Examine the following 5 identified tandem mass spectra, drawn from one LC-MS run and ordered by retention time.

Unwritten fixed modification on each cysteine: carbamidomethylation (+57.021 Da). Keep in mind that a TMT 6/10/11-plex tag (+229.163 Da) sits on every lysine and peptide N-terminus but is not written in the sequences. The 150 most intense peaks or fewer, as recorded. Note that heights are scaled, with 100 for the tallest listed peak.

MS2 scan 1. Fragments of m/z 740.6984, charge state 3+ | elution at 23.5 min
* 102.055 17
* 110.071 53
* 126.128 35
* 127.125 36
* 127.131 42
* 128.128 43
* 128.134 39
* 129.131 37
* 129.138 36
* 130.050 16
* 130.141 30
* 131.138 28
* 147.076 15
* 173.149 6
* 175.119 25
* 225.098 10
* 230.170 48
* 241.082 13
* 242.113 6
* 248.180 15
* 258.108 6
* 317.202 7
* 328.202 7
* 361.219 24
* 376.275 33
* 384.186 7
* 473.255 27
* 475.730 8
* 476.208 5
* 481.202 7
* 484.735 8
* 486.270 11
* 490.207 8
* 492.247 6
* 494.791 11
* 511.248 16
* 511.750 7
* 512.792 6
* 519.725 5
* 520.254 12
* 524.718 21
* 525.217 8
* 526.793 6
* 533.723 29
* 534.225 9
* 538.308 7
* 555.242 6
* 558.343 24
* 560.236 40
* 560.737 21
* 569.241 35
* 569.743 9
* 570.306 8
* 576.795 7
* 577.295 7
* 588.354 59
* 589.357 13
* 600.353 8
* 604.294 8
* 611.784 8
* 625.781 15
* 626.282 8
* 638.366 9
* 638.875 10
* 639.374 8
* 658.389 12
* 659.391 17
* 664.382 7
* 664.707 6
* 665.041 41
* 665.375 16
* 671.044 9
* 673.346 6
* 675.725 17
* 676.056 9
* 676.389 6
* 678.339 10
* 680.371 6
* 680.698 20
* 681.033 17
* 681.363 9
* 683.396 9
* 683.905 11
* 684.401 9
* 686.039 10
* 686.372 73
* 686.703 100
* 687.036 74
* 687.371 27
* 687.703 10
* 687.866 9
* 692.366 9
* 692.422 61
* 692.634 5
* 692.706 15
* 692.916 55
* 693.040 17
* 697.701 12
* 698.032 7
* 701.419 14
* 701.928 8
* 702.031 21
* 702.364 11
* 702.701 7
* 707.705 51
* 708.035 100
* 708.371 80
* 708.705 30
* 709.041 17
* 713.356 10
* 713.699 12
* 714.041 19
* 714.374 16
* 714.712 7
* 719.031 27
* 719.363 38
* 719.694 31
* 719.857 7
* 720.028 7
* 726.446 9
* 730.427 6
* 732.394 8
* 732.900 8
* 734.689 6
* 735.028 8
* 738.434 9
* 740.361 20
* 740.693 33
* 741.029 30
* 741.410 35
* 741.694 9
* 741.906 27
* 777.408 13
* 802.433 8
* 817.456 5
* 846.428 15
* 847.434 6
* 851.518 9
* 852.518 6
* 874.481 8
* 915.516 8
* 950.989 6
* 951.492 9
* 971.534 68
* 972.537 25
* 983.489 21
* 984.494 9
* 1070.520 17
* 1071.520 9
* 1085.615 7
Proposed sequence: LSQPM(+15.99)LHSHS(+79.97)VTTDSVR, 90%
Identified fragments: {"110.07": "imm H", "126.13": "tag reporter", "127.13": "tag reporter", "127.13": "tag reporter", "128.13": "tag reporter", "128.13": "tag reporter", "129.13": "tag reporter", "129.14": "tag reporter", "130.14": "tag reporter", "131.14": "tag reporter", "175.12": "y1+", "230.17": "cleaved tag", "361.22": "y3+", "492.25": "y9-H3PO4++", "526.79": "b7++", "558.34": "b3+", "570.31": "b8++", "604.29": "y11-H3PO4++", "638.37": "b4-NH3+", "673.35": "b10-H3PO4++", "678.34": "y6+", "708.04": "p-H3PO4+++", "708.37": "p-H3PO4+++ iso1", "708.71": "p-H3PO4+++ iso2", "709.04": "p-H3PO4+++ iso3", "719.36": "p-CH4SO+++", "719.69": "p-CH4SO+++ iso1", "720.03": "p-CH4SO+++ iso2", "734.69": "p-H2O+++", "735.03": "p-H2O+++ iso1", "738.43": "b5-CH4SO+", "740.69": "p+++", "741.03": "p+++ iso1", "777.41": "y7+", "802.43": "b5+", "846.43": "y8-H3PO4+", "847.43": "y8-H3PO4+ iso1", "851.52": "b6-CH4SO+", "852.52": "b6-CH4SO+ iso1", "915.52": "b6+", "983.49": "y9-H3PO4+", "984.49": "y9-H3PO4+ iso1", "1070.52": "y10-H3PO4+", "1071.52": "y10-H3PO4+ iso1"}

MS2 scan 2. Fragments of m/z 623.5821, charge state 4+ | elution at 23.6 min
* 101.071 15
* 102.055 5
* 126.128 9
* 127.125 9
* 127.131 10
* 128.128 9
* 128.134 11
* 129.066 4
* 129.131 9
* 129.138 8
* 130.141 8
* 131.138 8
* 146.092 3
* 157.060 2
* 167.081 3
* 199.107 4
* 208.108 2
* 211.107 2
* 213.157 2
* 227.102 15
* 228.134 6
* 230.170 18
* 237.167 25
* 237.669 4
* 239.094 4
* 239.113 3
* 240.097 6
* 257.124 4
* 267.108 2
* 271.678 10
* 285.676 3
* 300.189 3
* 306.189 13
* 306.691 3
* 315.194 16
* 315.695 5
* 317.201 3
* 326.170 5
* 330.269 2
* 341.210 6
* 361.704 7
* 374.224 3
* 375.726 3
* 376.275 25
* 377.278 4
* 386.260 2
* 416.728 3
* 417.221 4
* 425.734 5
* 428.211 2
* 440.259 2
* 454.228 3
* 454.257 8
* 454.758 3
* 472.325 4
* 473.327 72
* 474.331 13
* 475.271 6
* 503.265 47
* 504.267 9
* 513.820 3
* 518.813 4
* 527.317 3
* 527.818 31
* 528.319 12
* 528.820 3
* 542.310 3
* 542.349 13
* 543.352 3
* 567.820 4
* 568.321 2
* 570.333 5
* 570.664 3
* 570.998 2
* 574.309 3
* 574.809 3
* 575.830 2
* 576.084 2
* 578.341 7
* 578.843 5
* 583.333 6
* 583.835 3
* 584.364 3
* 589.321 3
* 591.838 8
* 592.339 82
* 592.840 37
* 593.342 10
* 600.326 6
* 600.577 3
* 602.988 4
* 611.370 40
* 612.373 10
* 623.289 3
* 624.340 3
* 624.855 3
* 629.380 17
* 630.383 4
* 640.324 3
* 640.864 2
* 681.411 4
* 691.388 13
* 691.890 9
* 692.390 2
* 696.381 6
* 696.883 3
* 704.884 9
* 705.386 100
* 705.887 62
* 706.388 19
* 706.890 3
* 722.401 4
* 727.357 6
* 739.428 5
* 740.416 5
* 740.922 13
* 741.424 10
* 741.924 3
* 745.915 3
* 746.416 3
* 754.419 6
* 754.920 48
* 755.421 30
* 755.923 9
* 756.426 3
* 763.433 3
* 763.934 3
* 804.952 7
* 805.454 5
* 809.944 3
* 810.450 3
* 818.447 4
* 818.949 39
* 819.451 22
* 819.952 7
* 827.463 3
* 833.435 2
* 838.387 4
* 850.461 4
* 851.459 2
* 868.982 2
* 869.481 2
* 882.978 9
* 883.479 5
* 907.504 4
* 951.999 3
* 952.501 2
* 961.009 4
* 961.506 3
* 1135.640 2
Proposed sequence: SGEPPKEPEVQQSS(+79.97)PK, 99%
Identified fragments: {"101.07": "imm Q", "102.06": "imm E", "126.13": "tag reporter", "127.13": "tag reporter", "127.13": "tag reporter", "128.13": "tag reporter", "128.13": "tag reporter", "129.13": "tag reporter", "129.14": "tag reporter", "130.14": "tag reporter", "131.14": "tag reporter", "199.11": "internal-EP-CO", "227.10": "internal-EP", "228.13": "internal-VQ", "230.17": "cleaved tag", "237.17": "y2++", "237.67": "y2++ iso1", "257.12": "internal-QQ", "271.68": "y3-H3PO4++", "315.19": "y4-H3PO4++", "315.70": "y4-H3PO4++ iso1", "317.20": "b1+", "326.17": "internal-PEV", "374.22": "b2+", "376.28": "y1+", "377.28": "y1+ iso1", "428.21": "y5++", "454.23": "internal-PEVQ", "473.33": "y2+", "474.33": "y2+ iso1", "475.27": "a3+", "503.27": "b3+", "504.27": "b3+ iso1", "518.81": "b6-H2O++", "527.82": "b6++", "528.32": "b6++ iso1", "528.82": "b6++ iso2", "542.35": "y3-H3PO4+", "543.35": "y3-H3PO4+ iso1", "583.33": "b7-H2O++", "583.84": "b7-H2O++ iso1", "592.34": "b7++", "592.84": "b7++ iso1", "593.34": "b7++ iso2", "629.38": "y4-H3PO4+", "630.38": "y4-H3PO4+ iso1", "640.32": "y3+", "640.86": "b8++", "681.41": "internal-EPPK", "696.38": "b9-H2O++", "696.88": "b9-H2O++ iso1", "705.39": "b9++", "705.89": "b9++ iso1", "706.39": "b9++ iso2", "706.89": "b9++ iso3", "727.36": "y4+", "745.92": "b10-H2O++", "746.42": "b10-H2O++ iso1", "754.92": "b10++", "755.42": "b10++ iso1", "755.92": "b10++ iso2", "756.43": "b10++ iso3", "809.94": "b11-H2O++", "810.45": "internal-PKEPE", "818.95": "b11++", "819.45": "b11++ iso1", "819.95": "b11++ iso2", "838.39": "y5-NH3+", "882.98": "b12++", "883.48": "b12++ iso1", "907.50": "internal-PPKEPE", "961.01": "b14-H3PO4++", "961.51": "b14-H3PO4++ iso1"}

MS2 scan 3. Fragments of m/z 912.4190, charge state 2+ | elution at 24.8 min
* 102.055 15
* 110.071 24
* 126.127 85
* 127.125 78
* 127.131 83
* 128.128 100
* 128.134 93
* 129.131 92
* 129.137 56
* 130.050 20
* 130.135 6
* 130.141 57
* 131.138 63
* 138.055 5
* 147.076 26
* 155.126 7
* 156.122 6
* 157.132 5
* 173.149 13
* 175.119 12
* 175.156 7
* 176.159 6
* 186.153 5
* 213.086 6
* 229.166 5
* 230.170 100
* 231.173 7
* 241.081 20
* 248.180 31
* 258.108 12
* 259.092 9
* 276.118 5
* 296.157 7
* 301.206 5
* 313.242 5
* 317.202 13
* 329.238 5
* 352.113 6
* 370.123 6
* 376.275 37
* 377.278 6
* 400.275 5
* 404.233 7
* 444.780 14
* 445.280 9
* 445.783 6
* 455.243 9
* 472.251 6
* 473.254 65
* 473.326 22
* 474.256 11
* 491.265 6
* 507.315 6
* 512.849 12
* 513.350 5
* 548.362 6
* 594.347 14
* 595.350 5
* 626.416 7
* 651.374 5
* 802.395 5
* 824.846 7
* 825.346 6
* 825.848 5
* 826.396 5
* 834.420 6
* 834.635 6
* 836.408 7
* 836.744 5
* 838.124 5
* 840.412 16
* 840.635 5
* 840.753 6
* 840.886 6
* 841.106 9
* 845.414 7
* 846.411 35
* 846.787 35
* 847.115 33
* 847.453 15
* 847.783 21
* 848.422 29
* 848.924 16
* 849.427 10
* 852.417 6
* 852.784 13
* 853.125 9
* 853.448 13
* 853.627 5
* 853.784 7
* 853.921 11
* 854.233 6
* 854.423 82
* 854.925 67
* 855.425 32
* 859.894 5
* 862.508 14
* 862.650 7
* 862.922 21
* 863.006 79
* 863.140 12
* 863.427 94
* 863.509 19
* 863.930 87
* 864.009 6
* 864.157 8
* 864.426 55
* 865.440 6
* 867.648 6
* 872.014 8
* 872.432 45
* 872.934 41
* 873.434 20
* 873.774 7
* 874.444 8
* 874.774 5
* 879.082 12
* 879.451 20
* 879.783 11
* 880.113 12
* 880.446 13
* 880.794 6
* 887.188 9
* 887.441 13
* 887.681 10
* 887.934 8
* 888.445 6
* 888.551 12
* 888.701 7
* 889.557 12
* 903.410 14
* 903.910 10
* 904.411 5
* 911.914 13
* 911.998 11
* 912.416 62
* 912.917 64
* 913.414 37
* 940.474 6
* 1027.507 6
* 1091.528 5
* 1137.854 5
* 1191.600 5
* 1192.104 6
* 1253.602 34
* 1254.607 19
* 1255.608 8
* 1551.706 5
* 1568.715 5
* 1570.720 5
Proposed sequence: SSS(+79.97)PESSCVSMK, 98%
Identified fragments: {"102.06": "imm E", "126.13": "tag reporter", "127.13": "tag reporter", "127.13": "tag reporter", "128.13": "tag reporter", "128.13": "tag reporter", "129.13": "tag reporter", "129.14": "tag reporter", "130.14": "tag reporter", "130.14": "tag reporter", "131.14": "tag reporter", "230.17": "cleaved tag", "231.17": "cleaved tag iso1", "317.20": "b1+", "376.28": "y1+", "377.28": "y1+ iso1", "404.23": "b2+", "473.25": "b3-H3PO4+", "474.26": "b3-H3PO4+ iso1", "507.32": "y2+", "594.35": "y3+", "595.35": "y3+ iso1", "853.45": "y5+", "863.43": "p-H3PO4++", "863.93": "p-H3PO4++ iso1", "864.43": "p-H3PO4++ iso2", "903.41": "p-H2O++", "903.91": "p-H2O++ iso1", "904.41": "p-H2O++ iso2", "912.42": "p++", "912.92": "p++ iso1", "913.41": "p++ iso2", "940.47": "y6+", "1027.51": "y7+", "1253.60": "y9+", "1254.61": "y9+ iso1", "1255.61": "y9+ iso2"}

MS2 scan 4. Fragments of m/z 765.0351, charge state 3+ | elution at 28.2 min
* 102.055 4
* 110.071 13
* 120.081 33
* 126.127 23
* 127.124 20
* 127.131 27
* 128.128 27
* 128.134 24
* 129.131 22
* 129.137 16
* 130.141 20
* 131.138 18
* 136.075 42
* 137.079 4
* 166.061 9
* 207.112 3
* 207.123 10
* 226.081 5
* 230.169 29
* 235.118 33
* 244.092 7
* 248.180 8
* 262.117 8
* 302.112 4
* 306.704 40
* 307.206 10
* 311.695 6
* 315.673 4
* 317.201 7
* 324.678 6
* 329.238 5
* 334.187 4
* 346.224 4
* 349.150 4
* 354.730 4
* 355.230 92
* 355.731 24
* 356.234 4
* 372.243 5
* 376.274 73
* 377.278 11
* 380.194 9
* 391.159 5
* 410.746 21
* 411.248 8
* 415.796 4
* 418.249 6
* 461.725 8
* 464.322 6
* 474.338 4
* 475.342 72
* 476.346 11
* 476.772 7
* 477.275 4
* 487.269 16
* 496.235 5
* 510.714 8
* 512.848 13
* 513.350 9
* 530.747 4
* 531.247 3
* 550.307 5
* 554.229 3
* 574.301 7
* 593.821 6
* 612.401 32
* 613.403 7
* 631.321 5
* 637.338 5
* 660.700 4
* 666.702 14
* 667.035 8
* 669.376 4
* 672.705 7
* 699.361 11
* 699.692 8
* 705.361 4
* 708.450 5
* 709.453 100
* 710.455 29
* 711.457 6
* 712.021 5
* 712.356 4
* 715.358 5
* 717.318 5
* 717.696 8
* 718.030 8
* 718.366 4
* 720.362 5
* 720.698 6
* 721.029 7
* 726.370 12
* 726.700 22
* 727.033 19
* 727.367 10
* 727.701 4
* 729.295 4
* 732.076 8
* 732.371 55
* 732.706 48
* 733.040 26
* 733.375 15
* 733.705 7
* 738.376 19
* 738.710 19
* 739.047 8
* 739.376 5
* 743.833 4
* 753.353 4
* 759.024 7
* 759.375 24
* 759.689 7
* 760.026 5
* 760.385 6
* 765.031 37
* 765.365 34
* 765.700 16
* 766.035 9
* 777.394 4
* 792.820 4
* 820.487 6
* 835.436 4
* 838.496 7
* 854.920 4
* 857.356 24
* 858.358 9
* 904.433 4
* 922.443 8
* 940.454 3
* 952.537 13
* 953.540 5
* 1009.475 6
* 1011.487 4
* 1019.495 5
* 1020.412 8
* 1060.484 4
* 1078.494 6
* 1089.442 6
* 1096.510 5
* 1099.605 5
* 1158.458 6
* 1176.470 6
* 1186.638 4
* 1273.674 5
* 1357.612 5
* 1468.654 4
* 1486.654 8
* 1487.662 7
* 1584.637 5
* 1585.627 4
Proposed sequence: STS(+79.97)SGQYSSFNEPHVK, 85%; alternatively STSS(+79.97)GQYSSFNEPHVK, 15%
The site of the modification is ambiguous.
Identified fragments under the best match: {"102.06": "imm E", "110.07": "imm H", "120.08": "imm F", "126.13": "tag reporter", "127.12": "tag reporter", "127.13": "tag reporter", "128.13": "tag reporter", "128.13": "tag reporter", "129.13": "tag reporter", "129.14": "tag reporter", "130.14": "tag reporter", "131.14": "tag reporter", "136.08": "imm Y", "137.08": "imm Y iso1", "207.12": "internal-PH-CO", "226.08": "internal-NE-H2O", "230.17": "cleaved tag", "235.12": "internal-PH", "244.09": "internal-NE", "262.12": "internal-FN", "306.70": "y3++", "307.21": "y3++ iso1", "317.20": "b1+", "334.19": "internal-PHV", "349.15": "internal-GQY", "355.23": "y4++", "355.73": "y4++ iso1", "356.23": "y4++ iso2", "376.27": "y1+", "377.28": "y1+ iso1", "391.16": "internal-FNE", "410.75": "y5-H2O++", "411.25": "y5-H2O++ iso1", "418.25": "b2+", "475.34": "y2+", "476.35": "y2+ iso1", "476.77": "y6++", "477.28": "y6++ iso1", "487.27": "b3-H3PO4+", "550.31": "y7++", "574.30": "b4-H3PO4+", "593.82": "y8++", "612.40": "y3+", "613.40": "y3+ iso1", "631.32": "b5-H3PO4+", "637.34": "y9++", "709.45": "y4+", "710.46": "y4+ iso1", "711.46": "y4+ iso2", "729.30": "b5+", "732.37": "p-H3PO4+++", "732.71": "p-H3PO4+++ iso1", "733.04": "p-H3PO4+++ iso2", "733.38": "p-H3PO4+++ iso3", "759.02": "p-H2O+++", "759.38": "b6-H3PO4+", "760.39": "b6-H3PO4+ iso1", "765.03": "p+++", "765.37": "p+++ iso1", "765.70": "p+++ iso2", "766.04": "p+++ iso3", "820.49": "y5-H2O+", "838.50": "y5+", "854.92": "y13++", "857.36": "b6+", "858.36": "b6+ iso1", "922.44": "b7-H3PO4+", "952.54": "y6+", "953.54": "y6+ iso1", "1009.48": "b8-H3PO4+", "1020.41": "b7+", "1089.44": "b8-H2O+", "1096.51": "b9-H3PO4+", "1099.61": "y7+", "1176.47": "b9-H2O+", "1186.64": "y8+", "1273.67": "y9+", "1357.61": "b11-H3PO4+", "1486.65": "b12-H3PO4+", "1487.66": "b12-H3PO4+ iso1", "1584.64": "b12+", "1585.63": "b12+ iso1"}

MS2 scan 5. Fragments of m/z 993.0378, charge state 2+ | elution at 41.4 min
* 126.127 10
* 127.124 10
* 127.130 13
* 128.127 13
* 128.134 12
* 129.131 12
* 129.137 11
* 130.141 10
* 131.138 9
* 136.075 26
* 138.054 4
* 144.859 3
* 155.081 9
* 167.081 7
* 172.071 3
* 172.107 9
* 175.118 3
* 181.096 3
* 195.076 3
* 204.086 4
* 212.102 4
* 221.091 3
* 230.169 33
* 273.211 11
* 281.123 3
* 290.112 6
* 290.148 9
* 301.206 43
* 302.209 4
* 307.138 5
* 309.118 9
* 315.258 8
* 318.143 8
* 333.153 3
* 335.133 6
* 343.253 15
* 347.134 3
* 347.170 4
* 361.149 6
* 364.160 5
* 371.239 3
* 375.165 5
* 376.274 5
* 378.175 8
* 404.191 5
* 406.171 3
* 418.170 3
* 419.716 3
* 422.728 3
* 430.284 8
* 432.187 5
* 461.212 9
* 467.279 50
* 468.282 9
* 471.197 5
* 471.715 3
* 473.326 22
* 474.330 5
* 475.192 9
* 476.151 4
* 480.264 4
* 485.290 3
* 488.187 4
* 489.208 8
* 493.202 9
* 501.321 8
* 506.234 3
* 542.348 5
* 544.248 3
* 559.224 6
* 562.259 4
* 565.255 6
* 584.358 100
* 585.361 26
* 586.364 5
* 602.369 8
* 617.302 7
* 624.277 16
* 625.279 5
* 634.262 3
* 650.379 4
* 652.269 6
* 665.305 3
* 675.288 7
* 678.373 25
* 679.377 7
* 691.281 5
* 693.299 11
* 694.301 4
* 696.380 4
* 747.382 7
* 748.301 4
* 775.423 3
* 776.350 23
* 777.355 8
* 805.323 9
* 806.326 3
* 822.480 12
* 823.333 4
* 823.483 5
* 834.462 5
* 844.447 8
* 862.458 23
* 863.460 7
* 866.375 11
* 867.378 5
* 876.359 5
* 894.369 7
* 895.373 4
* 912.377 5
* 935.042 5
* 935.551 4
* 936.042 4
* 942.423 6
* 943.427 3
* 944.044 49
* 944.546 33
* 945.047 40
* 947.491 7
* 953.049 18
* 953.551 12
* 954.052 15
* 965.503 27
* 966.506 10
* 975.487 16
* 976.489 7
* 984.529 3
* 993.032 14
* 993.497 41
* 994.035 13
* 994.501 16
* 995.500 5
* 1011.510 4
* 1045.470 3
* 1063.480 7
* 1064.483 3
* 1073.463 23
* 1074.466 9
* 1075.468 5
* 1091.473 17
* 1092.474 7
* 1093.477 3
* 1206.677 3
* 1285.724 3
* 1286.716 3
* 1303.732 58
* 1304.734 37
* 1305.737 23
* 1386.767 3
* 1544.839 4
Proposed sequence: ISAT(+79.97)PPSSLPPSVAPVR, 98%
Identified fragments: {"126.13": "tag reporter", "127.12": "tag reporter", "127.13": "tag reporter", "128.13": "tag reporter", "128.13": "tag reporter", "129.13": "tag reporter", "129.14": "tag reporter", "130.14": "tag reporter", "131.14": "tag reporter", "175.12": "y1+", "230.17": "cleaved tag", "315.26": "a1+", "343.25": "b1+", "371.24": "y3+", "430.28": "b2+", "473.33": "a3+", "474.33": "a3+ iso1", "501.32": "b3+", "584.36": "b4-H3PO4+", "585.36": "b4-H3PO4+ iso1", "586.36": "b4-H3PO4+ iso2", "822.48": "y8+", "823.48": "y8+ iso1", "944.04": "p-H3PO4++", "944.55": "p-H3PO4++ iso1", "945.05": "p-H3PO4++ iso2", "993.03": "p++", "1206.68": "y12+", "1285.72": "y13-H2O+", "1303.73": "y13+", "1304.73": "y13+ iso1", "1305.74": "y13+ iso2", "1386.77": "y14-H3PO4+", "1544.84": "y16-H3PO4+"}

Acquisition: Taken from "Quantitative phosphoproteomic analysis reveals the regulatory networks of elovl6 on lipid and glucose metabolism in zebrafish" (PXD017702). Sampled organism(s): Danio rerio. The study asks how loss of the fatty acid elongase elovl6 rewires lipid and glucose metabolism in zebrafish liver. Livers of wild-type and elovl6 knockout fish (three fish pooled per sample, three samples per genotype) were analysed by transcriptomics, TMT proteomics and TMT phosphoproteomics. These runs are high-pH fractions of one TMT-labelled, phosphopeptide-enriched pool holding both genotypes. Recorded for this sample: material: liver; extract: IMAC phosphopeptide enrichment; tmt mix: wild type and elovl6 knockout livers. The protein sample was treated with trypsin for digestion. For these measurements the instrument was Q Exactive Plus and fragmentation was done by HCD.